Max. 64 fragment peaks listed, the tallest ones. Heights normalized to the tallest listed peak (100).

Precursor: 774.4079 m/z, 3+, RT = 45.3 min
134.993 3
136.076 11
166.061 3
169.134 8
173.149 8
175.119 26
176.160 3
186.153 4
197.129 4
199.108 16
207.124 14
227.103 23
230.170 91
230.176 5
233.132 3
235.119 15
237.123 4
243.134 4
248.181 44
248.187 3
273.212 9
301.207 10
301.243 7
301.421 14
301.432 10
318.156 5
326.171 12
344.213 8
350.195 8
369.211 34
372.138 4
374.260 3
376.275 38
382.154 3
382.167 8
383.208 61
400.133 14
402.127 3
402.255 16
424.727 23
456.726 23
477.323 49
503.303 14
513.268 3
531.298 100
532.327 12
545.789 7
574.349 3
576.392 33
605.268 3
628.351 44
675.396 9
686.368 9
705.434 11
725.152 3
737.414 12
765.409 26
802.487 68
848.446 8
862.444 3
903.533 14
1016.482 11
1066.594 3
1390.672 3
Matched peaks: 376.275 = y(1) +K[TMT6plex]; 477.323 = y(2) +T; 576.392 = y(3) +V; 705.434 = y(4) +E; 802.487 = y(5) +P; 903.533 = y(6) +T; 1066.594 = y(7) +Y; 301.207 = b(1) +[TMT6plex]-A; 402.255 = b(2) +T; 531.298 = b(3) +E; 628.351 = b(4) +P; 765.409 = b(5) +H; 383.208 = b(5)^2; 456.726 = b(6)^2 +M[Oxidation]; 513.268 = b(7)^2 +L; 344.213 = y(4)-H2O^2; 848.446 = b(6)-CH4SO; 273.212 = a(1); 374.260 = a(2); 503.303 = a(3); 737.414 = a(5); 199.108 = internal TP; 207.124 = internal PH-CO; 227.103 = internal EP; 235.119 = internal PH; 243.134 = internal LE; 326.171 = internal PEV; 382.154 = internal PHM[Oxidation]; 136.076 = imm. Y; 230.170 = cleaved tag
Assignment: [TMT6plex]-ATEPHM[Oxidation]LETYTPEVTK[TMT6plex] (99%)
Mods: a TMT 6/10/11-plex tag on the N-terminus, oxidation on M6 and a TMT 6/10/11-plex tag on K16
Chemical formula: C97[13C]8H167N21[15N]2O33S
Explained intensity: 71%
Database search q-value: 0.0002
Protein: Exportin-7 (Xpo7, Q9EPK7)
Location: 396-411
Organism: Mus musculus
Measured neutral mass: 2320.202 Da
Probable second peptide in the scan: [TMT6plex]-VGGQDSAGDLMIR (2+), giving 175.119 = y(1); 532.327 = y(4); 686.368 = b(5); 862.444 = y(8); 1016.482 = b(9)

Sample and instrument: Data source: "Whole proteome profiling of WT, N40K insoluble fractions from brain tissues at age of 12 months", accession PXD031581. The sample under study is from Mus musculus. Experimental condition: run type: fraction series; material: hippocampus; time: 12 months of age; extract: RIPA-insoluble fraction (8 M urea, 2% SDS); tmt mix: wild type and N40K transgenic; fraction: 35. The peptides result from digestion with trypsin. Measured on Q Exactive HF (HCD).